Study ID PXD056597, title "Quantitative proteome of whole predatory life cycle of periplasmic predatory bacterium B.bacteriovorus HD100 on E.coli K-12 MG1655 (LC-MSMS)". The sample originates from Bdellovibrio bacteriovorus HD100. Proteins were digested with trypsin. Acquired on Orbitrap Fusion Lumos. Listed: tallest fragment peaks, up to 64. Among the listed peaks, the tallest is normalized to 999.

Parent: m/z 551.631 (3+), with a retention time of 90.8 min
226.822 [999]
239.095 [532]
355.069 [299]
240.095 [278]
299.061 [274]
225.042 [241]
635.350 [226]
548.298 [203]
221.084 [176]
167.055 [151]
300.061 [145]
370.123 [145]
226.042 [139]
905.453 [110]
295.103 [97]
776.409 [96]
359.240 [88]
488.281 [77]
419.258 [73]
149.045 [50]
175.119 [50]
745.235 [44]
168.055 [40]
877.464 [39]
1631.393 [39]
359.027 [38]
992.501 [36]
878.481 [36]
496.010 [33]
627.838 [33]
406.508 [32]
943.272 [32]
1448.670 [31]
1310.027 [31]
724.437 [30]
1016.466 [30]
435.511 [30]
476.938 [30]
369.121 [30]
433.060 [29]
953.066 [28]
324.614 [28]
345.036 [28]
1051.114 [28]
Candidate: (tmtpro)-NELDEIFEALR
Est. probability: 99%
Mods: a TMTpro tag on the N-terminus; Elemental formula: C67[13C]7H118N16[15N]2O24; Share of listed intensity explained: 18%; Bond coverage: 9 of 10; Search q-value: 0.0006; Taxon: Bdellovibrio bacteriovorus; Order not fixed by the main ion series: A9-L10
Fragment matches:
y1: 175.119
y3: 359.240
b1: 419.258
y4: 488.281
b2: 548.298
y5: 635.350
b4: 776.409
b5: 905.453
y8: 992.501